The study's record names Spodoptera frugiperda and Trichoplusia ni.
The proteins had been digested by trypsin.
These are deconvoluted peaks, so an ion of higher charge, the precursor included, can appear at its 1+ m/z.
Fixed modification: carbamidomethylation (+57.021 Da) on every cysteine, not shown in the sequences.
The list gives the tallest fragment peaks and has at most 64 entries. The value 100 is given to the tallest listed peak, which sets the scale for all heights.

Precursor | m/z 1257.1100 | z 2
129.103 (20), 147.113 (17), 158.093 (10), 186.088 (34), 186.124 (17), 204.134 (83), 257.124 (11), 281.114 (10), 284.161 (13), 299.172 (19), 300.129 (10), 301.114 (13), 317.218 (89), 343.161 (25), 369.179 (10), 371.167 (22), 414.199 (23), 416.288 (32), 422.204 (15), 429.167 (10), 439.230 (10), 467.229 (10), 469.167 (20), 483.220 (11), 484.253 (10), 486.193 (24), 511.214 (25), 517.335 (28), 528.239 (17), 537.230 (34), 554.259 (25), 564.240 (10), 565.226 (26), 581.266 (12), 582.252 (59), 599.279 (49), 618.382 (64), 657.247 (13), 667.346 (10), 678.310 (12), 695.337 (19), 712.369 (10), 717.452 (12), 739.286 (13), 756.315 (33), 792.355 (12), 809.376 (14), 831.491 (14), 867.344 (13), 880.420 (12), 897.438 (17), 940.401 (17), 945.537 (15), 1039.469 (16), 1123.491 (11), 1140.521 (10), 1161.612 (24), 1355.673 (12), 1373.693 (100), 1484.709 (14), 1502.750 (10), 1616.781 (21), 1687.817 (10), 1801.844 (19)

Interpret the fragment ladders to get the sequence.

The 2+ precursor at m/z 1257.1100 corresponds to a neutral mass of 2512.205 Da.

The y ions, taken from the C-terminus, build up from water plus a proton (19.018):
y1 147.113: +128.095 = K
y2 204.134: +57.021 = G
y3 317.218: +113.084 = L/I
y4 416.288: +99.070 = V
y5 517.335: +101.047 = T
y6 618.382: +101.047 = T
y7 717.452: +99.070 = V
y8 831.491: +114.039 = N
y9 945.537: +114.046 = N
y11 1161.612: +216.075 = perhaps D + T, or E + S (order unknown)
y13 1373.693: +212.081 = perhaps D + P (order unknown)
y15 1616.781: +243.088 = perhaps D + Q, or E + N, or G + W (order unknown)
y16 1687.817: +71.036 = A
y17 1801.844: +114.027 = N
From the final y ion to the whole peptide (MH+): 711.37 = a gap, not read here

In the b series, reading runs from the N-terminus and begins at a proton (1.007):
b 343.161: +342.154 = a gap, not read here
b 414.199: +71.038 = A
b 528.239: +114.040 = N
b 599.279: +71.040 = A
b 712.369: +113.090 = L/I
b 897.438: +185.069 = perhaps A + N, or G + Q (order unknown)
b 1140.521: +243.083 = perhaps D + Q, or E + N, or G + W (order unknown)

Putting the steps together: [gap 342.154]ANALNA[gap 243.083][gap 212.081][gap 216.075]NNVTTVLGK. This is not a full sequence. L is written for L/I.

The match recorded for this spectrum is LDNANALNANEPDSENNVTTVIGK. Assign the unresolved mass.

LDN accounts for the 342.154 gap (calc. 342.154).
NE accounts for the 243.083 gap (calc. 243.086).
PD accounts for the 212.081 gap (calc. 212.080).
SE accounts for the 216.075 gap (calc. 216.075).
Calculated mass 2512.204 Da; observed 2512.205 Da.

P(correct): 0.99
Peaks accounted for:
- 129.10: y1-H2O
- 147.11: y1
- 158.09: int. NA-CO
- 186.09: int. NA
- 186.12: y2-H2O
- 204.13: y2
- 257.12: int. ANA
- 299.17: int. NAL
- 300.13: int. NAN
- 301.11: int. DNA
- 317.22: y3
- 343.16: b3
- 371.17: int. NANA
- 414.20: b4
- 416.29: y4
- 511.21: b5-NH3
- 517.34: y5
- 528.24: b5
- 581.27: b6-H2O
- 582.25: b6-NH3
- 599.28: b6
- 618.38: y6
- 657.25: int. PDSENN
- 695.34: b7-NH3
- 712.37: b7
- 717.45: y7
- 809.38: b8-NH3
- 831.49: y8
- 880.42: b9-NH3
- 897.44: b9
- 945.54: y9
- 1123.49: b11-NH3
- 1140.52: b11
- 1161.61: y11
- 1355.67: y13-H2O
- 1373.69: y13
- 1616.78: y15
- 1687.82: y16
- 1801.84: y17